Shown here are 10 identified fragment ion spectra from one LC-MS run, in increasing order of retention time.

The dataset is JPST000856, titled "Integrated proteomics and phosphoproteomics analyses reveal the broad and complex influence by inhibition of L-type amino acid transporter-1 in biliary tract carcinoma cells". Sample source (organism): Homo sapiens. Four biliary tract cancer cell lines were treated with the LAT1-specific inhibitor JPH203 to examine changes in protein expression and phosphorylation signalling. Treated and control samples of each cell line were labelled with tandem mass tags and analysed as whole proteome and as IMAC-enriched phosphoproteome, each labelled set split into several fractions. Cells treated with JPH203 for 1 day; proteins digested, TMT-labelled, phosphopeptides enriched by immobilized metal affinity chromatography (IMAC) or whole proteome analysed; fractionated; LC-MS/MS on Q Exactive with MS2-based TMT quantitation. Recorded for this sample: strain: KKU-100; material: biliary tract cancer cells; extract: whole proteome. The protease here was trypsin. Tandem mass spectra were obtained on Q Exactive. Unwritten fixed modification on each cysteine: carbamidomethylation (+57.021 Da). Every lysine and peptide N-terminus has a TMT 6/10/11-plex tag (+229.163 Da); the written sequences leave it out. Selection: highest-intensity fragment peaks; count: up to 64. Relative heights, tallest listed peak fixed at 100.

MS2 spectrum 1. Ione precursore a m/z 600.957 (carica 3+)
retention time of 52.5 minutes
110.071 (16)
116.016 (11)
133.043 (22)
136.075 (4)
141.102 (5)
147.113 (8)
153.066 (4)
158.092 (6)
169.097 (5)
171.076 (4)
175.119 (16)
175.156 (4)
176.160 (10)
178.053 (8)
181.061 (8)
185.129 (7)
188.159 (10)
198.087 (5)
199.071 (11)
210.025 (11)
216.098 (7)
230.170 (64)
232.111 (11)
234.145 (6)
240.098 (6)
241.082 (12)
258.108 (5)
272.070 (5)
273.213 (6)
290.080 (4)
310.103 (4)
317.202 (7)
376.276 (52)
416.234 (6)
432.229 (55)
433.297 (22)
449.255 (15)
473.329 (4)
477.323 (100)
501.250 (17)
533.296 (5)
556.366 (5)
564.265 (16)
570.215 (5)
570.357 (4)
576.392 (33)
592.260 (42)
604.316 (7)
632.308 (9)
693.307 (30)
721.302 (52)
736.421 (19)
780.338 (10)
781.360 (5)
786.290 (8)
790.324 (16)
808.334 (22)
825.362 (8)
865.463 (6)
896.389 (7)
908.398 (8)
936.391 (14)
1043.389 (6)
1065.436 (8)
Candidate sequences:
1. SDCESQECVTK (0.99)
Modified residues: only the fixed ones
Calculated mass: 1799.8435 Da
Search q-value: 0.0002
Source protein: LanC-like protein 2 (LANCL2, Q9NS86)
Location: 167-177
Observed mass: 1799.849 Da
Order taken from the database: none
Ions assigned: imm C(cam) 133.04, internal SQ-H2O 198.09, internal SQ 216.10, whole tag 230.17, internal QE-H2O 240.10, internal QE 258.11, internal CE-H2O 272.07, internal CE 290.08, b1+ 317.20, y1+ 376.28, b2+ 432.23, y2+ 477.32, a3+ 564.27, y3+ 576.39, b3+ 592.26, a4+ 693.31, b4+ 721.30, y4+ 736.42, a5+ 780.34, b5-H2O+ 790.32, b5+ 808.33, y5+ 865.46, a6+ 908.40, b6+ 936.39, b7+ 1065.44

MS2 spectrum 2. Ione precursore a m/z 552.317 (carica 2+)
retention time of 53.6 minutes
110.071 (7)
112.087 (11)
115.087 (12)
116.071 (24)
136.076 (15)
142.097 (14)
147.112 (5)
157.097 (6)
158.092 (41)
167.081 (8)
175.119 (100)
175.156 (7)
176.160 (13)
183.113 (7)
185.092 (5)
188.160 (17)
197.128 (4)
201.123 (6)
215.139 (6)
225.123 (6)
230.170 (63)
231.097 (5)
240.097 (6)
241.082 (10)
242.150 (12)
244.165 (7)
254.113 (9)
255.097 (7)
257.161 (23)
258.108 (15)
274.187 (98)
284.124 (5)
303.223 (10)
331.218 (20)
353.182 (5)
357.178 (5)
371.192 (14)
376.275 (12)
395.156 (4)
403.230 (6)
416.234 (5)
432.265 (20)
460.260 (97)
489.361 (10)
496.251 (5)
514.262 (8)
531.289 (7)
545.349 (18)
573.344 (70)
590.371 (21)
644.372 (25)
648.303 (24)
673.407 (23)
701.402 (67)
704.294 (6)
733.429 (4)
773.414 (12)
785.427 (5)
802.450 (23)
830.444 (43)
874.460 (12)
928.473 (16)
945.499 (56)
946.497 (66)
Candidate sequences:
1. TELQEVR (0.98)
Modified residues: only the fixed ones
Calculated mass: 1102.6185 Da
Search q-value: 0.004
Source protein: Optic atrophy 3 protein (OPA3, Q9H6K4)
Location: 154-160
Observed mass: 1102.619 Da
Order taken from the database: none
Ions assigned: imm R-NH3 112.09, y1-NH3+ 158.09, y1+ 175.12, whole tag 230.17, internal QE-H2O 240.10, internal LQ 242.15, y2-NH3+ 257.16, internal QE 258.11, y2+ 274.19, a1+ 303.22, b1+ 331.22, internal ELQ-H2O 353.18, internal QEV 357.18, internal ELQ 371.19, y3+ 403.23, a2+ 432.27, b2+ 460.26, y4-NH3+ 514.26, y4+ 531.29, a3+ 545.35, b3+ 573.34, y5+ 644.37, a4+ 673.41, b4+ 701.40, y6+ 773.41, a5+ 802.45, b5+ 830.44

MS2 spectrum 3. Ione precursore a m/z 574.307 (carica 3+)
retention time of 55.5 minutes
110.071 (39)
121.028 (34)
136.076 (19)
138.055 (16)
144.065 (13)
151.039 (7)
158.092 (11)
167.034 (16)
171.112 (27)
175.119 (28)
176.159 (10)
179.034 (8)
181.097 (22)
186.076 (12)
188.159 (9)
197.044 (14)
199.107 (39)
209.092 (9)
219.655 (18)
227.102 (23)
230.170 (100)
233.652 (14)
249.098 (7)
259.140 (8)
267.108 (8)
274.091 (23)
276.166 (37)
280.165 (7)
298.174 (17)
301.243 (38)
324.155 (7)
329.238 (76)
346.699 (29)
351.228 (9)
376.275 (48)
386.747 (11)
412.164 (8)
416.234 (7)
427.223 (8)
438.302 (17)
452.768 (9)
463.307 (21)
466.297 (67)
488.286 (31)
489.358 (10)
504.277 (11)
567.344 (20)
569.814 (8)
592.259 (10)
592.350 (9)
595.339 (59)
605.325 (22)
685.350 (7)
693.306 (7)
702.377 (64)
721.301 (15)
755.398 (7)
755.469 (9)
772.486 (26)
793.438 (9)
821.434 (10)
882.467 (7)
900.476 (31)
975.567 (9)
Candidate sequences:
1. VHEPEPTPTVETR (0.99)
Modified residues: only the fixed ones
Calculated mass: 1719.8995 Da
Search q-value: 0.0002
Source protein: Monocarboxylate transporter 8 (SLC16A2, P36021)
Location: 74-86
Observed mass: 1719.899 Da
Order taken from the database: P6-T7, V10-E11
Ions assigned: imm H 110.07, y1-NH3+ 158.09, internal PT-CO 171.11, y1+ 175.12, internal PT-H2O 181.10, internal PT 199.11, internal EP-H2O 209.09, internal EP 227.10, whole tag 230.17, b2++ 233.65, internal HE-H2O 249.10, y2-NH3+ 259.14, internal HE 267.11, y2+ 276.17, b3++ 298.17, a1+ 301.24, internal PEP 324.16, b1+ 329.24, b4++ 346.70, a2+ 438.30, b2+ 466.30, y4+ 504.28, a3+ 567.34, b3+ 595.34, y5+ 605.33, y6-NH3+ 685.35, y6+ 702.38, a5+ 793.44, b5+ 821.43, y8-H2O+ 882.47, y8+ 900.48

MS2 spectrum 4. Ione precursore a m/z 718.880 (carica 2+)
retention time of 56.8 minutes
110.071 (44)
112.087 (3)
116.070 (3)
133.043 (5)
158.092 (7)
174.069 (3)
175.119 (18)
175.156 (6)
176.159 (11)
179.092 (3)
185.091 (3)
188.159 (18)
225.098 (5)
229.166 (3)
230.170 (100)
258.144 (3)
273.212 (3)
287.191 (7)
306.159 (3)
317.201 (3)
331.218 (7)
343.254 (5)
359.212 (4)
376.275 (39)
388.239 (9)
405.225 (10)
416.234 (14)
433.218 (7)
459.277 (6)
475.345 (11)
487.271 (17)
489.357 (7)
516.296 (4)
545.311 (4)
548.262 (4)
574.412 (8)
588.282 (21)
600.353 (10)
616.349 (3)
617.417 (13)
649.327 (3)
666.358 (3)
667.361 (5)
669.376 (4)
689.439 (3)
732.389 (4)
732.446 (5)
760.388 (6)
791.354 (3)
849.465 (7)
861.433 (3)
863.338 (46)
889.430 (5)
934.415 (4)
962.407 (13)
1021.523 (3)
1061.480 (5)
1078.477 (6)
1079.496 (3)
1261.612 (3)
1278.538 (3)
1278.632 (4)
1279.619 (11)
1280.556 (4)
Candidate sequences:
1. GEGDCDVVK (0.99)
Modified residues: only the fixed ones
Calculated mass: 1435.7383 Da
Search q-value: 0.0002
Observed mass: 1435.745 Da
Order taken from the database: G3-D4
Ions assigned: imm C(cam) 133.04, whole tag 230.17, b1+ 287.19, y1+ 376.28, a2+ 388.24, b2+ 416.23, y2+ 475.35, y3+ 574.41, b4+ 588.28, y4+ 689.44, y5+ 849.47, b6+ 863.34, a7+ 934.42, b7+ 962.41, y7+ 1021.52, b8+ 1061.48

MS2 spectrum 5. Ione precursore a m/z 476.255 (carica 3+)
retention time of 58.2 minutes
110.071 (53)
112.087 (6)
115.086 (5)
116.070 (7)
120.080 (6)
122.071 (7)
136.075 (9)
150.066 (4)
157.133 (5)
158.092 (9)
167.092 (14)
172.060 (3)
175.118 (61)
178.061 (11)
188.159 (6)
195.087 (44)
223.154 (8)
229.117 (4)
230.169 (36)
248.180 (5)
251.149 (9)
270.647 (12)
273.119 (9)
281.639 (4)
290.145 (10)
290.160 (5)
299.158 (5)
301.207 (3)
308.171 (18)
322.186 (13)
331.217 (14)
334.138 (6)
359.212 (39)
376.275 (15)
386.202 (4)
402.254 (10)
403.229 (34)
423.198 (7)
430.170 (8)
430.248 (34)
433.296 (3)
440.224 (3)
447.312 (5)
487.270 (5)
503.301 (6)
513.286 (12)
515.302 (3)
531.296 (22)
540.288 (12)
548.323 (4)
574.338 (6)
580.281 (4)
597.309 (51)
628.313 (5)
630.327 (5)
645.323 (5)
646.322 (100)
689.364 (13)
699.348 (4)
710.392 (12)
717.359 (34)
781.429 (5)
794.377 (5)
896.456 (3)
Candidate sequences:
1. EATDAIGHLDR (0.99)
Modified residues: only the fixed ones
Calculated mass: 1425.7415 Da
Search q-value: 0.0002
Source protein: Interleukin enhancer-binding factor 3 (ILF3, Q12906)
Location: 298-308
Observed mass: 1425.743 Da
Order taken from the database: none
Ions assigned: imm H 110.07, imm R-NH3 112.09, y1-NH3+ 158.09, internal GH-CO 167.09, y1+ 175.12, internal GH 195.09, internal HL-CO 223.15, internal LD 229.12, whole tag 230.17, internal HL 251.15, y4++ 270.65, y2-NH3+ 273.12, y2+ 290.15, y5++ 299.16, internal IGH 308.17, a1+ 331.22, b1+ 359.21, y3-NH3+ 386.20, a2+ 402.25, y3+ 403.23, internal GHLD 423.20, b2+ 430.25, a3+ 503.30, b3-H2O+ 513.29, b3+ 531.30, y4+ 540.29, y5-NH3+ 580.28, y5+ 597.31, b4-H2O+ 628.31, b4+ 646.32, a5+ 689.36, b5-H2O+ 699.35, y6+ 710.39, b5+ 717.36, y7+ 781.43, y8+ 896.46

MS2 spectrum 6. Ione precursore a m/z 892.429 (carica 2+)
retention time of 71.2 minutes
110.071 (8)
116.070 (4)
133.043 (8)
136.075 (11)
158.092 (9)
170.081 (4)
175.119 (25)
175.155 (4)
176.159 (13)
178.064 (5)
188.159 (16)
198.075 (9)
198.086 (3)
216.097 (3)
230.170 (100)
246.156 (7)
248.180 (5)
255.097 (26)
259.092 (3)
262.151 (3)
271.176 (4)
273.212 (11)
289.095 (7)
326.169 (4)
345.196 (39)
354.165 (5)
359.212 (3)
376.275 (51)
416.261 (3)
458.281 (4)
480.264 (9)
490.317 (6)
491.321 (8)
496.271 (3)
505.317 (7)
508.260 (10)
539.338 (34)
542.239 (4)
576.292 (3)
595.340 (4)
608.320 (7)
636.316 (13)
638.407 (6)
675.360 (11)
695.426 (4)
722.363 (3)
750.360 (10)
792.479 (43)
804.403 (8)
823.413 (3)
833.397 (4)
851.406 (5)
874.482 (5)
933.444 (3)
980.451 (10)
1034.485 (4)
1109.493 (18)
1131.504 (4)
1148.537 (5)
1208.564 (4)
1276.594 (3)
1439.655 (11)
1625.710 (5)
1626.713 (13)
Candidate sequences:
1. DYQNTEEVCQLR (0.99)
Modified residues: only the fixed ones
Calculated mass: 1782.8410 Da
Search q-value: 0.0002
Source protein: Kinetochore-associated protein 1 (KNTC1, P50748)
Location: 675-686
Observed mass: 1782.843 Da
Order taken from the database: Q10-L11
Ions assigned: imm C(cam) 133.04, imm Y 136.08, y1-NH3+ 158.09, y1+ 175.12, whole tag 230.17, y2-NH3+ 271.18, b1+ 345.20, y3+ 416.26, a2+ 480.26, b2+ 508.26, y4+ 576.29, a3+ 608.32, b3+ 636.32, y5+ 675.36, a4+ 722.36, b4+ 750.36, y6+ 804.40, a5+ 823.41, b5-H2O+ 833.40, b5+ 851.41, y7+ 933.44, b6+ 980.45, y8+ 1034.49, b7+ 1109.49, y9-NH3+ 1131.50, y9+ 1148.54, b8+ 1208.56, y10+ 1276.59, y11+ 1439.66

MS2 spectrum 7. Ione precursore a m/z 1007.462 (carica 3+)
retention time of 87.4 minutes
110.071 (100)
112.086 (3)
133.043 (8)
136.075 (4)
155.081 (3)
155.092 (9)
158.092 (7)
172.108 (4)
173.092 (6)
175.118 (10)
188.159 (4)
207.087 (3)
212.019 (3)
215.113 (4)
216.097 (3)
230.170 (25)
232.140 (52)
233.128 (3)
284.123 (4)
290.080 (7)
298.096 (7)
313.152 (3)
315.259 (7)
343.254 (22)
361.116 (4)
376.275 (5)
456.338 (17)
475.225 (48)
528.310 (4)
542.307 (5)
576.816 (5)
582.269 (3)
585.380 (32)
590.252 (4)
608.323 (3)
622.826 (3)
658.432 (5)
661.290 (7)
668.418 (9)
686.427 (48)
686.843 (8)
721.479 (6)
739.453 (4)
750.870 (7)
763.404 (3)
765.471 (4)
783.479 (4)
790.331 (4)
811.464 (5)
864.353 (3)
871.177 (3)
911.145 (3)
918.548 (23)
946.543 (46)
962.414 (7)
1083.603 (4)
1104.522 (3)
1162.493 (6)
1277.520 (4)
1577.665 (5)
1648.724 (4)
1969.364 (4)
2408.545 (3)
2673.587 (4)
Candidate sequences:
1. LLETPYHCEAGAATDAEATEADGADGR (0.99)
Modified residues: only the fixed ones
Calculated mass: 3019.3668 Da
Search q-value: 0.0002
Source protein: Protein adenylyltransferase SelO, mitochondrial (SELENOO, Q9BVL4)
Location: 622-648
Observed mass: 3019.364 Da
Order taken from the database: C8-E9, A12-T14, A16-E17, A18-T19, G23-D25
Ions assigned: imm H 110.07, imm R-NH3 112.09, imm C(cam) 133.04, imm Y 136.08, internal AT-H2O 155.08, y1-NH3+ 158.09, internal AT 173.09, y1+ 175.12, y2-NH3+ 215.11, whole tag 230.17, y2+ 232.14, internal CE 290.08, internal HC 298.10, a1+ 315.26, b1+ 343.25, internal CEA 361.12, b2+ 456.34, y5+ 475.23, b7++ 542.31, b3+ 585.38, y6+ 590.25, a4+ 658.43, y7+ 661.29, b4-H2O+ 668.42, b4+ 686.43, b9++ 686.84, b11++ 750.87, b5-H2O+ 765.47, b5+ 783.48, y8+ 790.33, a6+ 918.55, b6+ 946.54, y10+ 962.41, b7+ 1083.60, y12+ 1162.49, y13+ 1277.52, y17+ 1577.67

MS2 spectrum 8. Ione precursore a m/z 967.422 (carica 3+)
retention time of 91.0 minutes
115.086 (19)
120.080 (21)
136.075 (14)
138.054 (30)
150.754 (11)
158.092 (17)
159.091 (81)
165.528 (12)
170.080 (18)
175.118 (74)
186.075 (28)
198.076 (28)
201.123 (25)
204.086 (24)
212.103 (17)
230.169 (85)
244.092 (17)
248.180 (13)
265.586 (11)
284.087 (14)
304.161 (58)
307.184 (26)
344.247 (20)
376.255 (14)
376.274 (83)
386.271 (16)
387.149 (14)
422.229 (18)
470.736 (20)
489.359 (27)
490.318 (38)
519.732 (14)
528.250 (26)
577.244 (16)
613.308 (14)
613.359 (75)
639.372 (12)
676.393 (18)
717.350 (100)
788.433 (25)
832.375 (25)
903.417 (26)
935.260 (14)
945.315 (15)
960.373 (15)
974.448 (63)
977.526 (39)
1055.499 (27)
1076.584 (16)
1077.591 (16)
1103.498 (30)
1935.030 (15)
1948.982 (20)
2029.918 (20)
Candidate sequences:
1. RSAS(ph)PDDDLGSSNWEAADLGNEER (0.90)
2. RS(ph)ASPDDDLGSSNWEAADLGNEER (0.10)
The peaks do not settle the modification site.
Modified residues: phosphorylation on S4
Calculated mass: 2899.2460 Da
Source protein: Small acidic protein (SMAP, O00193)
Location: 14-37
Observed mass: 2899.244 Da
Order taken from the database: S2-D7, L9-W14, L19-E22
Ions assigned, assuming the first: y1-NH3+ 158.09, imm W 159.09, y1+ 175.12, whole tag 230.17, internal NE 244.09, y2+ 304.16, b4-H3PO4++ 307.18, b1+ 386.27, internal EAAD 387.15, b7-H3PO4++ 470.74, b7++ 519.73, b8-H3PO4++ 528.25, b8++ 577.24, b10-H3PO4++ 613.31, b4-H3PO4+ 613.36, y6+ 717.35, y7+ 832.38, y8+ 903.42, y9+ 974.45, b8-H3PO4+ 1055.50, y10+ 1103.50

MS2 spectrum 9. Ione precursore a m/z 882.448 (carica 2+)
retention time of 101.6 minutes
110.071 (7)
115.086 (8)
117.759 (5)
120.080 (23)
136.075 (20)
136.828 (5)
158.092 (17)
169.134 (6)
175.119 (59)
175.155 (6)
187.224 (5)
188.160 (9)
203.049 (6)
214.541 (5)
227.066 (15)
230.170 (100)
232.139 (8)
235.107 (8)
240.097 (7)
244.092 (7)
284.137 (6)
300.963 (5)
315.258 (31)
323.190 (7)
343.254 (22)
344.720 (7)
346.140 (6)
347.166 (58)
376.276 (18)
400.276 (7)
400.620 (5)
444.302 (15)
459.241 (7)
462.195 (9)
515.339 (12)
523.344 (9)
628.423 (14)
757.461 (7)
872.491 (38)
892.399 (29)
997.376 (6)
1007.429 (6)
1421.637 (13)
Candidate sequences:
1. ITALEDISTEDGDR (0.99)
Modified residues: only the fixed ones
Calculated mass: 1762.8788 Da
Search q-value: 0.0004
Source protein: Centromere/kinetochore protein zw10 homolog (ZW10, O43264)
Location: 668-681
Observed mass: 1762.881 Da
Order taken from the database: I7-E10, G12-D13
Ions assigned: y1-NH3+ 158.09, y1+ 175.12, whole tag 230.17, a1+ 315.26, b1+ 343.25, y3+ 347.17, b2+ 444.30, y4+ 462.20, b3+ 515.34, b4+ 628.42, b5+ 757.46, b6+ 872.49, y8+ 892.40, y9+ 1007.43, y13+ 1421.64

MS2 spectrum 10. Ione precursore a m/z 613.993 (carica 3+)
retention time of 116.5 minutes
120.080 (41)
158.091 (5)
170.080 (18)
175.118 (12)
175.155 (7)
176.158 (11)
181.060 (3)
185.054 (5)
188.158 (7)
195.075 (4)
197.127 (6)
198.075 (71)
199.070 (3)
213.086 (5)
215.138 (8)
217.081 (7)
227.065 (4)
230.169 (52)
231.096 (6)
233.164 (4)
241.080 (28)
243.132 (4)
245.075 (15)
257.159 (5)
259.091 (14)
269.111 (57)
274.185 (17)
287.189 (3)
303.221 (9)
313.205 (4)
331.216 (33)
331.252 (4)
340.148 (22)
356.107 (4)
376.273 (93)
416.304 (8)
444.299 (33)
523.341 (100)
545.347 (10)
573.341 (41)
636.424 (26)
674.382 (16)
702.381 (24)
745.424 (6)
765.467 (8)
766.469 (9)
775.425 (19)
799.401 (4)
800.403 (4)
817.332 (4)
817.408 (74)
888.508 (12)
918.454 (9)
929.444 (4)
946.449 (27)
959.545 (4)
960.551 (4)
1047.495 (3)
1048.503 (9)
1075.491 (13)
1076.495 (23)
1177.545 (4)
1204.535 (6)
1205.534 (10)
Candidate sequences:
1. TLEEDEEELFK (0.99)
Modified residues: only the fixed ones
Calculated mass: 1838.9555 Da
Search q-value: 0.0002
Source protein: Ran-specific GTPase-activating protein (RANBP1, P43487)
Location: 40-50
Observed mass: 1838.957 Da
Order taken from the database: none
Ions assigned: imm F 120.08, internal LE-CO 215.14, internal ED-CO 217.08, internal ED-H2O 227.07, whole tag 230.17, internal EE-CO 231.10, internal EE-H2O 241.08, internal LE 243.13, internal ED 245.08, internal EE 259.09, a1+ 303.22, b1+ 331.22, y1+ 376.27, a2+ 416.30, b2+ 444.30, y2+ 523.34, a3+ 545.35, b3+ 573.34, y3+ 636.42, b4+ 702.38, y4+ 765.47, b5-H2O+ 799.40, b5+ 817.41, a6+ 918.45, b6+ 946.45, a7+ 1047.50, b7+ 1075.49, b8+ 1204.54